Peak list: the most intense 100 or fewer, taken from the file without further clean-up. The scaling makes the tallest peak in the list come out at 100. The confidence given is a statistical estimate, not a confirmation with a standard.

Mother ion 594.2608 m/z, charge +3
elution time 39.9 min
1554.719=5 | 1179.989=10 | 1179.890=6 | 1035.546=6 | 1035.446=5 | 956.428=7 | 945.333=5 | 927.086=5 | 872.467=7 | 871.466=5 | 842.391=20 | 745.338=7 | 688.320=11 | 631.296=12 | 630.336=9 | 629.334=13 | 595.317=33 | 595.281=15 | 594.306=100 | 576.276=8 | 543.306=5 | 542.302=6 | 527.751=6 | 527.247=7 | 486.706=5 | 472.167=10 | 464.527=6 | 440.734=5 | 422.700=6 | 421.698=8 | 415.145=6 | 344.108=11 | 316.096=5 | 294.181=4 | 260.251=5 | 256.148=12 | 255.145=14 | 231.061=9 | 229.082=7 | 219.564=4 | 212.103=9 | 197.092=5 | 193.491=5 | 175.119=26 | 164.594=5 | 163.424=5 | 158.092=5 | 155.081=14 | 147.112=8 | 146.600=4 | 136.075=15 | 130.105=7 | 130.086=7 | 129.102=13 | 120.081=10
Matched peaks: 175.119 [y1], 631.296 [y6], 688.320 [y7], 745.338 [y8], 842.391 [y9], 421.698 [y9 2+], 956.428 [y11], 527.247 [y12 2+], 229.082 [b2], 344.108 [b3], 415.145 [b4], 472.167 [b5], 158.092 [y1-NH3], 212.103 [int(GGP)], 527.751 [y12 2+ iso1]
First choice: [Acetyl]-ADDAGAAGGPGGPGGPGMGNR
Confidence: 0.99
Theoretical neutral mass: 1779.7595 Da; Precursor mass error: +0.6 ppm; Intensity explained: 26%; Backbone bonds with an ion: 11 of 20; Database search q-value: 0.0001; Protein: Small ribosomal subunit protein uS5 (RPS2, P15880); Position in protein: 2-22; Taxon: Homo sapiens

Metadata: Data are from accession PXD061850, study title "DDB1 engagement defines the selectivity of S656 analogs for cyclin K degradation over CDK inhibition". Sample from Homo sapiens. Sample conditions: strain: OCI-AML5; material: cells. The protease here was trypsin. Instrument = Q Exactive HF; fragmentation = HCD.